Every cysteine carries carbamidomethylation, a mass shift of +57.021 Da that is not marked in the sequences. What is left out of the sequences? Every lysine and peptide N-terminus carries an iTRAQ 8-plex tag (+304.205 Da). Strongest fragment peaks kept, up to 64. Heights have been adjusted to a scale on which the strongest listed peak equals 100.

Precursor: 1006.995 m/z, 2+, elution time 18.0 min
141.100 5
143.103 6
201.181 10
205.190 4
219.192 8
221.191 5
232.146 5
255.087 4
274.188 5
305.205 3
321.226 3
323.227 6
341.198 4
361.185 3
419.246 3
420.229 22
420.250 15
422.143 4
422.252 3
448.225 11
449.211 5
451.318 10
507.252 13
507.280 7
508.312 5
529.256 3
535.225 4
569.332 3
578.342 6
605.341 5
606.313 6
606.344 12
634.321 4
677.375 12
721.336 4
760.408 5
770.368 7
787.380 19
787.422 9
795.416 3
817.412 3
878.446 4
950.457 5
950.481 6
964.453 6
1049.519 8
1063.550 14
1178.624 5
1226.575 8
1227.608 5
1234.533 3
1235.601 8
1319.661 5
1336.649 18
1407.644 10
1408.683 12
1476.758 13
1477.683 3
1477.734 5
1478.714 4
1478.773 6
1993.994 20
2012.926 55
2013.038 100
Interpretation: N(+0.98)SVATGEVYPLESEGR
Confidence: strong
Modified residues: deamidation on N1
Formula: C79[13C]7H137N22[15N]O32
Calculated monoisotopic mass: 2012.0005 Da
Matched intensity: 21%
Bond coverage: 8 of 15
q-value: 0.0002
Measured neutral mass: 2011.975 Da
Order not shown by the fragments: N1-S2, G6-E7, P10-S13, E14-R16
Explained peaks: 361.185 = y3; 787.380 = y7; 950.457 = y8; 1049.519 = y9; 1235.601 = y11; 1336.649 = y12; 507.280 = b2; 606.344 = b3; 677.375 = b4; 1063.550 = b8; 770.368 = y7-NH3; 760.408 = b5-H2O; 578.342 = a3

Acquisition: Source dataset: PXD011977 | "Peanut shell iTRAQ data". The biological source of the sample is Arachis hypogaea. Sample details: run type: fraction series; material: shell; extract: high-pH reversed-phase peptide fraction; itraq channels: mixed treatment conditions. The peptides come from proteins digested with trypsin. Acquisition instrument: TripleTOF 5600.